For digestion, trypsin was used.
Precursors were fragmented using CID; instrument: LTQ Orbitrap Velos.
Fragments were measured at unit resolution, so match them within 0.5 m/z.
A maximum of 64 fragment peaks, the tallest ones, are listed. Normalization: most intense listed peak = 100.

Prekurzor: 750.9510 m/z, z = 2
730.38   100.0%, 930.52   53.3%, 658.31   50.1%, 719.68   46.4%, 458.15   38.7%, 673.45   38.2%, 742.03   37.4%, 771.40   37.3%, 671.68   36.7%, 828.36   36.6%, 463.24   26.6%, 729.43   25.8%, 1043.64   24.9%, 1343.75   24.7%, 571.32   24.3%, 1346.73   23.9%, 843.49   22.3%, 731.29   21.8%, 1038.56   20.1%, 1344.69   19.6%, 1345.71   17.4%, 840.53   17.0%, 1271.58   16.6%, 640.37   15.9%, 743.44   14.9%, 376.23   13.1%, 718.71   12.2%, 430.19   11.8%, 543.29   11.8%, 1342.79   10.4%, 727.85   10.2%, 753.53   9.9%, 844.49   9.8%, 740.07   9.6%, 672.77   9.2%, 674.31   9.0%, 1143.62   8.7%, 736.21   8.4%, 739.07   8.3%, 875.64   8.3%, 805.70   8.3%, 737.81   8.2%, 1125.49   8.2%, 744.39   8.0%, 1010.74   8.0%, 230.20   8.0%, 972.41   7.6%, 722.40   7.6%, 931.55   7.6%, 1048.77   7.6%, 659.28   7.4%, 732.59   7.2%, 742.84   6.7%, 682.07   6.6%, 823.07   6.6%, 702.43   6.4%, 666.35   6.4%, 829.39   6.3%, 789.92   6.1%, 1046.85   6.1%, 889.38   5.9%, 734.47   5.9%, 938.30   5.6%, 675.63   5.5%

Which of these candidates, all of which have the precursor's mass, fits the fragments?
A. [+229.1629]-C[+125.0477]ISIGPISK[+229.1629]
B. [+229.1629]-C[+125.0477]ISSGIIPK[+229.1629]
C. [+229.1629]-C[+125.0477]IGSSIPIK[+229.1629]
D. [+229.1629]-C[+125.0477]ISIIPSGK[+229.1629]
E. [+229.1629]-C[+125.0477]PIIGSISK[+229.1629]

Answer A: [+229.1629]-C[+125.0477]ISIGPISK[+229.1629].

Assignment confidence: 0.99
Identified fragments: 376.23: y1 | 430.19: a1 | 458.15: b1 | 463.24: y2 | 543.29: a2 | 571.32: b2 | 640.37: b3-H2O | 658.31: b3 | 659.28: b3 isotope | 673.45: y4 | 674.31: y4 isotope | 730.38: y5 | 731.29: y5 isotope | 742.03: p-H2O++ | 743.44: a4 | 771.40: b4 | 828.36: b5 | 829.39: b5 isotope | 843.49: y6 | 844.49: y6 isotope | 930.52: y7 | 931.55: y7 isotope | 1038.56: b7 | 1043.64: y8 | 1125.49: b8